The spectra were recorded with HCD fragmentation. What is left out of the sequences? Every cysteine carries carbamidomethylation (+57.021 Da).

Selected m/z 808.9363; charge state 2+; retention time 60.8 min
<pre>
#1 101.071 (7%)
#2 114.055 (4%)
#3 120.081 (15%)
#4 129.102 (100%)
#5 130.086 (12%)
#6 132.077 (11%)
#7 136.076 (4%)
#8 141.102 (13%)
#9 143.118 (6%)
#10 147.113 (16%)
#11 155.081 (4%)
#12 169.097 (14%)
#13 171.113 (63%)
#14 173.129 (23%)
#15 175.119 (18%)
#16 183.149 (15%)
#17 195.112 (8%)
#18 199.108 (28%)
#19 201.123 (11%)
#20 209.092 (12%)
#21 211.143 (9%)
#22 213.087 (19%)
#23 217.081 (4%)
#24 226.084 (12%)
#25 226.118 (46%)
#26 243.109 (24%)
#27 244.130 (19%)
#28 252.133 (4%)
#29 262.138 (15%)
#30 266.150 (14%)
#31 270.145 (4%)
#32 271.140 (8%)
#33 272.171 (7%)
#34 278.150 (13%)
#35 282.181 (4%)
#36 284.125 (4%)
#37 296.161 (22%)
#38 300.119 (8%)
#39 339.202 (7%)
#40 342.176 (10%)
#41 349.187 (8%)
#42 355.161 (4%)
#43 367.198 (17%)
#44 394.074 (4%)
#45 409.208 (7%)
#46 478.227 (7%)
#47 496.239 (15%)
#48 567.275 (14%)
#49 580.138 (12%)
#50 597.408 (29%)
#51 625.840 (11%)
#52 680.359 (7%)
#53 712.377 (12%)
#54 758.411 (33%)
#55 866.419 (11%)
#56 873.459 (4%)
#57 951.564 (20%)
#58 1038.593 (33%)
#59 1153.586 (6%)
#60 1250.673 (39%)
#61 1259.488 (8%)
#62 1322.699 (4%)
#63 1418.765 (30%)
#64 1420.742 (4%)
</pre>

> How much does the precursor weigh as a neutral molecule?
The expression (m/z − 1.00728) × 2 evaluates to 1615.858 Da.

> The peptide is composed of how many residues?
15 residues in total.

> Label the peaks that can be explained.
175.119 (y_1), 597.408 (y_5), 951.564 (y_8), 1038.593 (y_9), 1250.673 (y_11), 625.840 (y_11^2+), 1418.765 (y_13), 758.411 (y_14^2+), 199.108 (b_2), 296.161 (b_3), 367.198 (b_4), 278.150 (b_3-18), 349.187 (b_4-18), 171.113 (a_2), 339.202 (a_4), 266.150 (int. PPA), 284.125 (int. APD), 300.119 (int. PDS), 355.161 (int. PQE), 478.227 (int. PPAPD), 101.071 (immonium Q)

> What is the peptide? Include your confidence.
TPPAPDSPQEPLVLR, probability 0.99

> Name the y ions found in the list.
y1, y5, y8, y9, y11, y13 and y14.